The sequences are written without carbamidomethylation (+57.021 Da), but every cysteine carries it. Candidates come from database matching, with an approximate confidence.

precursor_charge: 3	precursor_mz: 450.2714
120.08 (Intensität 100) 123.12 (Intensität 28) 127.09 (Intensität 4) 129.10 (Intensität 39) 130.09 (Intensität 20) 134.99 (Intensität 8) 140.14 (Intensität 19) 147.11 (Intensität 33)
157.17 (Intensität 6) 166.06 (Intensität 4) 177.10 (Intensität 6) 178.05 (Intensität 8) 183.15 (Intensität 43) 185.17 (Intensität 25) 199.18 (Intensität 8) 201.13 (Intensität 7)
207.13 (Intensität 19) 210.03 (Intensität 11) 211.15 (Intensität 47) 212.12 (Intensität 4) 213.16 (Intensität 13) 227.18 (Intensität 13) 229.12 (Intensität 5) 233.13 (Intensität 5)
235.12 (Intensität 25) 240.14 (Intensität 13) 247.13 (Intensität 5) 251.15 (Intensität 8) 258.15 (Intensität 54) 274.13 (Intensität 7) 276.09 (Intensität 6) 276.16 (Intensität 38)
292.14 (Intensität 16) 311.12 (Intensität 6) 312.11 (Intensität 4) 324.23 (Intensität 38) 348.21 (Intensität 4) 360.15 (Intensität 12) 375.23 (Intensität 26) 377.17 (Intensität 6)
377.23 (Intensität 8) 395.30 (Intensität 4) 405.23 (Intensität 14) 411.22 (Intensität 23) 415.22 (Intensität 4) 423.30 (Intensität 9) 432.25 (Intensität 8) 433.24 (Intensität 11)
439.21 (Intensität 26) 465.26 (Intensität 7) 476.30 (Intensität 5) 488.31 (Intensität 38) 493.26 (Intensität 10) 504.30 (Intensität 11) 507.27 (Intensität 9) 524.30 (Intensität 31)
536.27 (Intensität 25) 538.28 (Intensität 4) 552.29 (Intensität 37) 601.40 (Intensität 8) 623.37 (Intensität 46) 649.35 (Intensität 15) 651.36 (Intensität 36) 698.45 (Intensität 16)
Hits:
1) FGPHLVPILVEK (0.99)
Elemental formula: C66H105N15O15; Monoisotopic mass: 1347.7915 Da; Bonds covered: 8 of 11; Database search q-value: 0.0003; Organism: Homo sapiens
Ion assignments: 120.08 = Imm-F | 129.10 = y1-H2O | 130.09 = y1-NH3 | 147.11 = y1 | 177.10 = a2 | 258.15 = y2-H2O | 276.16 = y2 | 292.14 = internal GPH | 324.23 = internal PIL | 348.21 = internal PHL | 375.23 = y3 | 405.23 = internal GPHL | 411.22 = a4 | 423.30 = internal LVPI | 439.21 = b4 | 488.31 = y4 | 524.30 = a5 | 552.29 = b5 | 601.40 = y5 | 623.37 = a6 | 651.36 = b6 | 698.45 = y6

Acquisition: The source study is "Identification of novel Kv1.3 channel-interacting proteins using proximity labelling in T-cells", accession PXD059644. Species: Homo sapiens. Recorded for this sample: strain: Jurkat clone E6-1; material: cells; medium: RPMI-1640 with 10% FBS. Proteolysis was carried out with trypsin. Source instrument: Q Exactive. The peak lists were processed by MaxQuant, which moves fragments of known charge to their 1+ m/z.